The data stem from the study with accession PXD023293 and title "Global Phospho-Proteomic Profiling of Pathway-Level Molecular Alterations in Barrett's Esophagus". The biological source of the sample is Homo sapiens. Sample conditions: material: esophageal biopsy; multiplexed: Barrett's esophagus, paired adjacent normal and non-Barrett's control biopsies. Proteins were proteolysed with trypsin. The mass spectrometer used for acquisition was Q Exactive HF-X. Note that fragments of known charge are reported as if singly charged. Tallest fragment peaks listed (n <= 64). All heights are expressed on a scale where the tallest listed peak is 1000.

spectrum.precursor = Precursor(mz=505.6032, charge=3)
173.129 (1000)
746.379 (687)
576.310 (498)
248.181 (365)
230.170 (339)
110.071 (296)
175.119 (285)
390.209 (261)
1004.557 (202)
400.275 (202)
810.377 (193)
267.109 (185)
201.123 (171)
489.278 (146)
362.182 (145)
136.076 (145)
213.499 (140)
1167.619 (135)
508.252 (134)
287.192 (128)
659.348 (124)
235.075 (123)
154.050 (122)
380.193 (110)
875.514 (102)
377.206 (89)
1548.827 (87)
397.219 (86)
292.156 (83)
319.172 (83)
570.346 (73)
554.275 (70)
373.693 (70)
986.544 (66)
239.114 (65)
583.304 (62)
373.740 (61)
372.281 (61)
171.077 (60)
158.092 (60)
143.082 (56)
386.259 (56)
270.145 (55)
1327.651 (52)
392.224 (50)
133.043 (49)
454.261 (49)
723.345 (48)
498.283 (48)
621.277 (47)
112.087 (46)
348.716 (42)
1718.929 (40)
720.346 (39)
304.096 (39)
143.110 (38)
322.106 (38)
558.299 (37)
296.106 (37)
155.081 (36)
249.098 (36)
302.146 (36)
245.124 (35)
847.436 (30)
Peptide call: (+229.16)-SHEVIVSAAC(+57.02)GR (tentative, 55%)
Precursor neutral mass: 1513.788 Da
Fragment ions: [(230.170, "whole tag"), (110.071, "H immonium"), (175.119, "y1"), (292.156, "b3^2+"), (583.304, "b3"), (158.092, "y1-17"), (133.043, "C(cam) immonium"), (454.261, "b2"), (621.277, "y6"), (112.087, "R-17 immonium"), (720.346, "y7")]